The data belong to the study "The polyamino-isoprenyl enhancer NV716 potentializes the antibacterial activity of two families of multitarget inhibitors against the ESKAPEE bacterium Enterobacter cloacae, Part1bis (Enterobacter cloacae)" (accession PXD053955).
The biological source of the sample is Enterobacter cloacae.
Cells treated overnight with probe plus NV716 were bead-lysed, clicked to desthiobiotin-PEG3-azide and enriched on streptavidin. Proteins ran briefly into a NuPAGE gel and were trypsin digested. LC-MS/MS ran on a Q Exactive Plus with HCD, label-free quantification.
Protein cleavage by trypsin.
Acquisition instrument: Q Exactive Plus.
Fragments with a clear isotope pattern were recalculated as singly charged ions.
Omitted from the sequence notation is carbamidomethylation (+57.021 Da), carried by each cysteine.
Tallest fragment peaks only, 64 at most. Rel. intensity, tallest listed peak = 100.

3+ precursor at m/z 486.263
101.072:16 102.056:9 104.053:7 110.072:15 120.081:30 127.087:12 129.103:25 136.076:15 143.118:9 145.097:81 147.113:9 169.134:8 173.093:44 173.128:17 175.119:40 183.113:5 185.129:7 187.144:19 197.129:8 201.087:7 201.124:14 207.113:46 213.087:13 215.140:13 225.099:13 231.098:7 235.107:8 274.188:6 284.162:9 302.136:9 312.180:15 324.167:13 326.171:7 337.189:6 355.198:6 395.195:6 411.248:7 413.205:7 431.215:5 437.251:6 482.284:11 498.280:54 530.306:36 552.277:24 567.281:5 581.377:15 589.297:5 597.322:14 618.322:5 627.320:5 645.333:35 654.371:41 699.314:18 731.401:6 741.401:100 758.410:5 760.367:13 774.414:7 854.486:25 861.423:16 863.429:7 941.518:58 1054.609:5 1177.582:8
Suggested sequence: TAETLSLSGVSVHR, 99%
Mods: none; Elemental formula: C61H105N19O22; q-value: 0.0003; From protein: LysR family transcriptional regulator (HWQ14_06970, A0A7H8UC53); Position in protein: 29-42; Precursor neutral mass: 1455.767 Da; Order not fixed by the main ion series: T1-A2, G9-V10
Peak identities: 175.119 = y1 +R, 312.180 = y2 +H, 411.248 = y3 +V, 498.280 = y4 +S, 654.371 = y6 +GV, 741.401 = y7 +S, 854.486 = y8 +L, 941.518 = y9 +S, 1054.609 = y10 +L, 173.093 = b2 +TA, 302.136 = b3 +E, 145.097 = a2, 173.128 = int. LS-CO, 183.113 = int. LS-H2O, 187.144 = int. TL-CO, 197.129 = int. TL-H2O, 201.087 = int. AE, 201.124 = int. LS, 213.087 = int. ET-H2O, 215.140 = int. TL, 231.098 = int. ET, 324.167 = int. SVH, 431.215 = int. ETLS, 102.056 = immonium E, 110.072 = immonium H